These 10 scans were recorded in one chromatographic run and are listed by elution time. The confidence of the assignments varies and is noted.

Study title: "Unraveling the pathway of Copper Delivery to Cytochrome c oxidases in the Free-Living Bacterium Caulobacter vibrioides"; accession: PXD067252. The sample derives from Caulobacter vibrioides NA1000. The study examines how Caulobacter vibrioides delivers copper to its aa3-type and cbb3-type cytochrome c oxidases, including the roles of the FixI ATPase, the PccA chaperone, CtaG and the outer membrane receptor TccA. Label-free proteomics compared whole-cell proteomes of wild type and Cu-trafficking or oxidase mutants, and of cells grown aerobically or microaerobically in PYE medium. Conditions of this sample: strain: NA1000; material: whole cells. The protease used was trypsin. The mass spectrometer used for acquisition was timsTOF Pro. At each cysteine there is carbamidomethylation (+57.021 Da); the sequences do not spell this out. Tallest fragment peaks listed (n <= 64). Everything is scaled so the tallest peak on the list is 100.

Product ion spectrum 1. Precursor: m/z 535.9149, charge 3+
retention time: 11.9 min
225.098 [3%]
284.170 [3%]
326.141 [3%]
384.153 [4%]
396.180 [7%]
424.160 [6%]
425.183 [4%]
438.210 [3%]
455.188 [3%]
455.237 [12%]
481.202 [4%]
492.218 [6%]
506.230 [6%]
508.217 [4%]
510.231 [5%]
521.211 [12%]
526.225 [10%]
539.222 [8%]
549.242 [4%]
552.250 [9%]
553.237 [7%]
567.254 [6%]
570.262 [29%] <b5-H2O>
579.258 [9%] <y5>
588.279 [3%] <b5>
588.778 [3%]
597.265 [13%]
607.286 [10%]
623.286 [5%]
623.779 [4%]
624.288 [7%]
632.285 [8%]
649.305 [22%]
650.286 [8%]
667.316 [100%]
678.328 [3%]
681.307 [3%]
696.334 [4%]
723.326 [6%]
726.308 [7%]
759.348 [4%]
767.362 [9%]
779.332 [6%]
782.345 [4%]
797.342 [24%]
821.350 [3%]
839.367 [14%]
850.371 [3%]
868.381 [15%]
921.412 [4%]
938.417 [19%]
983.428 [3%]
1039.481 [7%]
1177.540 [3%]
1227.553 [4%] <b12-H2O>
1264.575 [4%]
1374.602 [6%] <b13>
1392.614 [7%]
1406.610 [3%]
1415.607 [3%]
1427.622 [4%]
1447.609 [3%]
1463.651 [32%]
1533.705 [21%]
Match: [Acetyl]-MESVVVGEPGMSEGR - about even, 50%; AAAESHTVGDPNGNHK as its M+1 isotope - less likely, 20%

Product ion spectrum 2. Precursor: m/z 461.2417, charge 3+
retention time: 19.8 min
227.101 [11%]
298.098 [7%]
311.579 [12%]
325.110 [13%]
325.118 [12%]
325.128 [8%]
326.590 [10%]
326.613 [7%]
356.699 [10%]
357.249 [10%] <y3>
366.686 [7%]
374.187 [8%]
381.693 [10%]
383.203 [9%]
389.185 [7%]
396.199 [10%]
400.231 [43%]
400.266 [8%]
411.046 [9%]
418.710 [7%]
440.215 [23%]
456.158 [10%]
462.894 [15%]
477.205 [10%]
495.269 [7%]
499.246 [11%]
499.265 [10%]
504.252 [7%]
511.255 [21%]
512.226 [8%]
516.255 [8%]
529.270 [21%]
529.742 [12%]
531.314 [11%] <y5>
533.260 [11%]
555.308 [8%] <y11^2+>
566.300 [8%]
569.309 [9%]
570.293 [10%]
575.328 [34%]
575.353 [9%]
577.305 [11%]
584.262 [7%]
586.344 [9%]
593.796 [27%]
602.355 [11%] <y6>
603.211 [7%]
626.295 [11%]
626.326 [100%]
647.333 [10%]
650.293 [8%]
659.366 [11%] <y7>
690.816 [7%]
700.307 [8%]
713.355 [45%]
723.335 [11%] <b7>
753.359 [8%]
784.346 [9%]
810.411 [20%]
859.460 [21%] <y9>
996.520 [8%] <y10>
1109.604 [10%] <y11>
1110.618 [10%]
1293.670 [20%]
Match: SGQLHAEGASSLPK - highly likely, 90%
Calculated mass: 1380.6997 Da
Precursor error: +2.5 ppm
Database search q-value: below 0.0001
Protein: Uncharacterized protein (CCNA_02533, A0A0H3CCD0)
Position in protein: 25-38

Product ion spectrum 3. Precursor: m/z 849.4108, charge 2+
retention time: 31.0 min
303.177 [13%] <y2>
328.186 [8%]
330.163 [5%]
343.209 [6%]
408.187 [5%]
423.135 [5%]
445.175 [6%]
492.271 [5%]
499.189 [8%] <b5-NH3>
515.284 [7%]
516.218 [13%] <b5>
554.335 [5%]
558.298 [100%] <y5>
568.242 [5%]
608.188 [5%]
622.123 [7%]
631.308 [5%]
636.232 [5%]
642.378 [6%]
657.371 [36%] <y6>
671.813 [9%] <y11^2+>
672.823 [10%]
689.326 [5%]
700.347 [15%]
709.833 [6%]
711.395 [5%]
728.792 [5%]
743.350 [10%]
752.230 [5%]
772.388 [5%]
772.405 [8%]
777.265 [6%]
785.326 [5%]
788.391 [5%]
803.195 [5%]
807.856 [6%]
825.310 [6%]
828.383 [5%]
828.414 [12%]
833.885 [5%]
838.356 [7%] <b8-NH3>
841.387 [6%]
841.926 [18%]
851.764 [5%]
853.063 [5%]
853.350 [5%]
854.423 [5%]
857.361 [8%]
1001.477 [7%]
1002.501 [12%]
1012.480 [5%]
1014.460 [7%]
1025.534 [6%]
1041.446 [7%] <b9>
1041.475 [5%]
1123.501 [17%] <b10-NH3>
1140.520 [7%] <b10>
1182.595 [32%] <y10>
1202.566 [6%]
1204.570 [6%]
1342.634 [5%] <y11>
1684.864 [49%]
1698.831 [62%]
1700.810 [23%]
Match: LAGNCPQNWVPSAQR - highly likely, 90%
Calculated mass: 1696.8104 Da
Precursor error: -2.0 ppm
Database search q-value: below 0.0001
Protein: TonB-dependent receptor (CCNA_02895, A0A0H3CBQ7)
Position in protein: 631-645

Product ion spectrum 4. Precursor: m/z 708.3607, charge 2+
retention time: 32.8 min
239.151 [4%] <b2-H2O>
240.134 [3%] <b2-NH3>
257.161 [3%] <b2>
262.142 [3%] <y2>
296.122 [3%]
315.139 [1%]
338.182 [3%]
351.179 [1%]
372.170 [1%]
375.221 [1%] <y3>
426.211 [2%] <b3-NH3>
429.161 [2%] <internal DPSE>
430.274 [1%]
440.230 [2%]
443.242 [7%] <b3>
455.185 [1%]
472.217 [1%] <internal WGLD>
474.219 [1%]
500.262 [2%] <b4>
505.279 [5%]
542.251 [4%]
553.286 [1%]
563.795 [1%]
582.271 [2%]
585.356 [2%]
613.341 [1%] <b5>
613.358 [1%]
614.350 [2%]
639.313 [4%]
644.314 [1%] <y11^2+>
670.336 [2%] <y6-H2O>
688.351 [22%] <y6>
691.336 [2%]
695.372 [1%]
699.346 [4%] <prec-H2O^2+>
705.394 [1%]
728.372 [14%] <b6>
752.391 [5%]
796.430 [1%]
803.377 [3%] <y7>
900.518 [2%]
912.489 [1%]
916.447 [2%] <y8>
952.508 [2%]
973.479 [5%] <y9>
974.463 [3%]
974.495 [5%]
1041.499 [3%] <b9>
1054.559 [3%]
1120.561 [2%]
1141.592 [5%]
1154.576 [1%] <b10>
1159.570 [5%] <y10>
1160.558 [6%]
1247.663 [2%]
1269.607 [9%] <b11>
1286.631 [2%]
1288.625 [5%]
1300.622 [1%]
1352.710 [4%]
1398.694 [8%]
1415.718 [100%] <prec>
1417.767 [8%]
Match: KQWGLDPSELDK - almost certain, 99%
Calculated mass: 1414.7092 Da
Precursor error: -1.7 ppm
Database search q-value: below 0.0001
Protein: UDP-galactopyranose mutase (CCNA_00465, A0A0H3C4Q9)
Position in protein: 161-172

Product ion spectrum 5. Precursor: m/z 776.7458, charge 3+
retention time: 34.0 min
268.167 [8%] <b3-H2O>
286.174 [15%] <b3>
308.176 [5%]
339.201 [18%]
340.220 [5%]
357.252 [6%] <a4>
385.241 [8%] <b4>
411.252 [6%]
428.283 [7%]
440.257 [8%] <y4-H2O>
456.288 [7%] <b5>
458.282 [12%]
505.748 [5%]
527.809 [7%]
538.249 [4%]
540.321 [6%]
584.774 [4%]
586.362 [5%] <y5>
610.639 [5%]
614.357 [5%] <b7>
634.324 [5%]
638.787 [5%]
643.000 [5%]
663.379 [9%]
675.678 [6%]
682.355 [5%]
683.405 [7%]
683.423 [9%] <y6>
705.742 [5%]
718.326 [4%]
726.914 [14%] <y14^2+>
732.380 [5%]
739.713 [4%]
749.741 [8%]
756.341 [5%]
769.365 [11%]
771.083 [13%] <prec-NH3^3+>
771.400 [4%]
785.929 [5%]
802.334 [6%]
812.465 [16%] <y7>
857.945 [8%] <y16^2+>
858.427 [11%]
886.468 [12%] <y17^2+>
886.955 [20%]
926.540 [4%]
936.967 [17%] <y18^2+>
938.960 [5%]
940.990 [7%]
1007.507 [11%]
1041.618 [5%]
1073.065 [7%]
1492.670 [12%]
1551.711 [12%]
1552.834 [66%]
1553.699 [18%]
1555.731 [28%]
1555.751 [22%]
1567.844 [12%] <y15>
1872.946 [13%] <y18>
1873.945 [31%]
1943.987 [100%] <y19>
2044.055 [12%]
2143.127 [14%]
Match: VSVVATGM[Oxidation]DGASIAQIEPKPVSR - highly likely, 90%
Calculated mass: 2327.2155 Da
Precursor error: +0.0 ppm
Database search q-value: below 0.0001
Protein: Cell division protein FtsZ (ftsZ, B8H080)
Position in protein: 312-334

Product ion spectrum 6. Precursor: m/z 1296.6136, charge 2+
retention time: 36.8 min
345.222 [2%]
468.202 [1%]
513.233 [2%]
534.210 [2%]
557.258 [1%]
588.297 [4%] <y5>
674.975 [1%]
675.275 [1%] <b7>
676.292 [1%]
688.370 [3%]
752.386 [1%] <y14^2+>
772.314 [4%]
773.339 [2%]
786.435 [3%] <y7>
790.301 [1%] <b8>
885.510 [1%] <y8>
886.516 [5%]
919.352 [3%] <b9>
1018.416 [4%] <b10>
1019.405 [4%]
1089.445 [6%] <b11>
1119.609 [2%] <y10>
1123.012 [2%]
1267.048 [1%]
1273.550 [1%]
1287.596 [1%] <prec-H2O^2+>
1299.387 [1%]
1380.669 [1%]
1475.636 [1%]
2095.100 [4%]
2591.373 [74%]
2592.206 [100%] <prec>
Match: ACETAAADEVAPESAAYVVVDTQPK - highly likely, 90%
Calculated mass: 2591.2061 Da
Precursor error: +2.5 ppm
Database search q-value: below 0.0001
Protein: DUF2155 domain-containing protein (CCNA_01963, A0A0H3C7V3)
Position in protein: 136-160

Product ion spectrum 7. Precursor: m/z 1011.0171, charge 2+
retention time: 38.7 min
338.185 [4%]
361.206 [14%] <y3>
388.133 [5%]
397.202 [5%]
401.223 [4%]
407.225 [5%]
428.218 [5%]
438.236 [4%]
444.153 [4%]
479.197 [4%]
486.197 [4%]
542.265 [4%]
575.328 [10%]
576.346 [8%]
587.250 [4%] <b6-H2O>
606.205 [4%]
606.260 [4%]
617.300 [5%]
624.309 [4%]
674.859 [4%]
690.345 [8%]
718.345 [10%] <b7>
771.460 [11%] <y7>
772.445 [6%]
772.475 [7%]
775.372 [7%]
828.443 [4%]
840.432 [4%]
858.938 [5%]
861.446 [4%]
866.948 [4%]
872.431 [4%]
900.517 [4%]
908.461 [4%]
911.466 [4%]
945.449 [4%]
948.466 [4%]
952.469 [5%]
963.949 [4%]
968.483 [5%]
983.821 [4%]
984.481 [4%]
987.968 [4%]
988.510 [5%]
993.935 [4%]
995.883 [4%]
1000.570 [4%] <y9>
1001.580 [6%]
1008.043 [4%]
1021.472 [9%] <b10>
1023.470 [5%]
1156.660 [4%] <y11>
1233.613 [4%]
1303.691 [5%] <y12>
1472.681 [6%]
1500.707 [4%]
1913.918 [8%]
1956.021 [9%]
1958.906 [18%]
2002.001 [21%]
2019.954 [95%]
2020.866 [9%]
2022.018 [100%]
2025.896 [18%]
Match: VTGDMTIM[Oxidation]GVTQPVTLDVK - highly likely, 90%
Calculated mass: 2020.0221 Da
Precursor error: -1.2 ppm
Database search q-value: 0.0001
Protein: YceI-like domain protein (CCNA_02203, A0A0H3C990)
Position in protein: 123-141

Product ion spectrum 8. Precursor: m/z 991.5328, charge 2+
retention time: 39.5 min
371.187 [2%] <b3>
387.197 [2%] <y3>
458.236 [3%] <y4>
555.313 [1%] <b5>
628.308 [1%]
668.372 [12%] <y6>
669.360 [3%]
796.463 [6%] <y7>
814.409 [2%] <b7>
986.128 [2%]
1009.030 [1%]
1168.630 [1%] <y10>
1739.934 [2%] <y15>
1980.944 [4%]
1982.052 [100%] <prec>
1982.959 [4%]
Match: IEQLAQMMQLKPIAPDR - almost certain, 99%
Calculated mass: 1981.0489 Da
Precursor error: +1.1 ppm
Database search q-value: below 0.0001
Protein: Cell division protein FtsL (ftsL, A0A0H3CB25)
Position in protein: 76-92

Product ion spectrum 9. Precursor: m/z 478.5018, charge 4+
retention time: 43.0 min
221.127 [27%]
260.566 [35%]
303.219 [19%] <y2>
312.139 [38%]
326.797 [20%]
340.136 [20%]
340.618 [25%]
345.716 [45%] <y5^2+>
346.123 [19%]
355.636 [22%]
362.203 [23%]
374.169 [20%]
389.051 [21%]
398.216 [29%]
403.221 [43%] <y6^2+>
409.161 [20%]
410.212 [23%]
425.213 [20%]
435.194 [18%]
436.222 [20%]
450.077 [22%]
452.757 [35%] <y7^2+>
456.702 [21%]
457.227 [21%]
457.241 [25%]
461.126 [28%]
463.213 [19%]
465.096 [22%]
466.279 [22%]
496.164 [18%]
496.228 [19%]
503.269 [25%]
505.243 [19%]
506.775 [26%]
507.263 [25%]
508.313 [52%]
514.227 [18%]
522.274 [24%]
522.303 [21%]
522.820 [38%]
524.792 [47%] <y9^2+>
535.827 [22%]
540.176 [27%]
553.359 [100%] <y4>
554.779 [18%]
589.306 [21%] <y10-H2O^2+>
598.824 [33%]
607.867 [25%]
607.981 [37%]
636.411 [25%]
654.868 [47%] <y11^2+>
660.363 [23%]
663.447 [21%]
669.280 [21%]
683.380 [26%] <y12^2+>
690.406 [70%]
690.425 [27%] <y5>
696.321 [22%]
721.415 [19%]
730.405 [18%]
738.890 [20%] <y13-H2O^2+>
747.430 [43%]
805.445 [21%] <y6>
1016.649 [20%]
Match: ATMIEGLFGSVDHHLKR - almost certain, 99%
Calculated mass: 1909.9833 Da
Precursor error: -2.7 ppm
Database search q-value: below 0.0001
Protein: Acyl-CoA dehydrogenase, short-chain specific (CCNA_01369, A0A0H3C7X5)
Position in protein: 353-369

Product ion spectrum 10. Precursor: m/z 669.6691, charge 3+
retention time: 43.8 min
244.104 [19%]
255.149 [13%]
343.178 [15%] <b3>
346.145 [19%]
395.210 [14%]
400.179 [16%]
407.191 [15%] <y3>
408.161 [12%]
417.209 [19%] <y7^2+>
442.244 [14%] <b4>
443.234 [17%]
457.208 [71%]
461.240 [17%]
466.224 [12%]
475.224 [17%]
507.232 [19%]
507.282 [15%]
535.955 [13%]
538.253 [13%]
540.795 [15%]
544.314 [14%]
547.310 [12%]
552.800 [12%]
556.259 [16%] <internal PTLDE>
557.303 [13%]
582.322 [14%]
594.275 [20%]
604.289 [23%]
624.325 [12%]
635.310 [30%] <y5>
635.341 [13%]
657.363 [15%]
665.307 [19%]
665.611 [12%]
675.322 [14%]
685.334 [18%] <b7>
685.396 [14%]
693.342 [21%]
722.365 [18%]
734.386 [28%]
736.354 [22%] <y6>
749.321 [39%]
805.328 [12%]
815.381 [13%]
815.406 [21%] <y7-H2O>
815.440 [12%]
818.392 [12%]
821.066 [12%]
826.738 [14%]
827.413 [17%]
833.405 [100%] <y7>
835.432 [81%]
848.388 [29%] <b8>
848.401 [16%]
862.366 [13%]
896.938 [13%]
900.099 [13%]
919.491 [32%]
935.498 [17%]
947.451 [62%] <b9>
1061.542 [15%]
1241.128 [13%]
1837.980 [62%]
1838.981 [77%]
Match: VGWVDGAYVLNPTLDEMK - almost certain, 99%
Calculated mass: 2005.9819 Da
Precursor error: +1.8 ppm
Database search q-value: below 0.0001
Protein: Polyribonucleotide nucleotidyltransferase (pnp, B8GWZ0)
Position in protein: 154-171